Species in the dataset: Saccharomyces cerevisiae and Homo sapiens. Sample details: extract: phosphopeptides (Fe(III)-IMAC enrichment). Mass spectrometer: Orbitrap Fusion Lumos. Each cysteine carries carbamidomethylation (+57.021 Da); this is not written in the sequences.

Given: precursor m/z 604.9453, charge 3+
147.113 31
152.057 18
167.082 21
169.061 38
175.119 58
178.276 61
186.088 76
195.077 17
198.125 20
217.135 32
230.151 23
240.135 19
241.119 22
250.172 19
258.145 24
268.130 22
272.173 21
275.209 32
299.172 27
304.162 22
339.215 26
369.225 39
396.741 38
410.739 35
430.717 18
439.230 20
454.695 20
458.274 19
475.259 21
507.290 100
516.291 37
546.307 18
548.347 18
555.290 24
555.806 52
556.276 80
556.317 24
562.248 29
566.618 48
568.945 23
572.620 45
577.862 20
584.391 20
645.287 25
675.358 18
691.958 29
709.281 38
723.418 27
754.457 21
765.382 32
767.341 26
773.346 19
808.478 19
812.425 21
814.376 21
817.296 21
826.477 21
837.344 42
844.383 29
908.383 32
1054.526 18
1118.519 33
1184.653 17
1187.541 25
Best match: GQLTKS(ph)PLAQM(ox)EEER [95%]
Mods: phosphorylation on S6 and oxidation on M11
Theoretical neutral mass: 1811.8125 Da
Explained intensity: 31%
Bonds covered: 9 of 14
Observed mass: 1811.814 Da
Order taken from the database: G1-Q2, T4-S6, P7-L8
Marked peaks:
ion	m/z
b2-NH3	169.061
y1	175.119
b2	186.088
b3	299.172
y2	304.162
y7²⁺	454.695
y4	562.248
y5-CH4SO	645.287
y5	709.281
y13-H3PO4²⁺	765.382
y6-CH4SO	773.346
y13²⁺	814.376
y6	837.344
y7-CH4SO	844.383
y7	908.383
y9-CH4SO	1054.526
y9	1118.519
y10-H3PO4	1187.541